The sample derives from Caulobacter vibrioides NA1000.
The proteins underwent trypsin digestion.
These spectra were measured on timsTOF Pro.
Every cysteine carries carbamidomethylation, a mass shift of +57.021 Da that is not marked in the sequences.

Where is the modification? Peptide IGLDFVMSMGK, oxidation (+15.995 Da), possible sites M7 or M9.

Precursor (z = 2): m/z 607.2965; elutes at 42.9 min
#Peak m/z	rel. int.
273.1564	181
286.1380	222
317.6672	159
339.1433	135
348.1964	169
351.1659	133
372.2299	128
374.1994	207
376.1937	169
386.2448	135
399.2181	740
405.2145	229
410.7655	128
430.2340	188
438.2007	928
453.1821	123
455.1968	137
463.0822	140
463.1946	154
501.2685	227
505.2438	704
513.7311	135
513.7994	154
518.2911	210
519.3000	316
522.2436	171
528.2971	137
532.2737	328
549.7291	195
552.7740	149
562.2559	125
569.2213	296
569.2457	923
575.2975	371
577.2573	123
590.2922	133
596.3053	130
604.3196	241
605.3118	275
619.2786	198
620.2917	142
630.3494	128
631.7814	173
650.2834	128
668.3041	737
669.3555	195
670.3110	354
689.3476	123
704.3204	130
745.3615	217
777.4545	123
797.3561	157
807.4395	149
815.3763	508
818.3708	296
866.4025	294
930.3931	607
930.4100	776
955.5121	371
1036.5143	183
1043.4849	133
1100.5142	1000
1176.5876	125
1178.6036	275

A fit to y3 at 351.1659 and y4 at 438.2007 is obtained with M9 and not with M7. M9 bears the modification, and the peptide is IGLDFVMSM[Oxidation]GK.

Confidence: very strong, 98%
Marked peaks:
- 351.1659: y3
- 438.2007: y4
- 569.2457: y5
- 668.3041: y6
- 815.3763: y7
- 930.4100: y8
- 1043.4849: y9
- 522.2436: y9++
- 1100.5142: y10
- 399.2181: b4
- 374.1994: y4-CH4SO
- 505.2438: y5-CH4SO
- 797.3561: y7-H2O
- 866.4025: y8-CH4SO
- 513.7311: y9-NH3++
- 1036.5143: y10-CH4SO
- 575.2975: prec-CH4SO++
- 286.1380: internal-GLD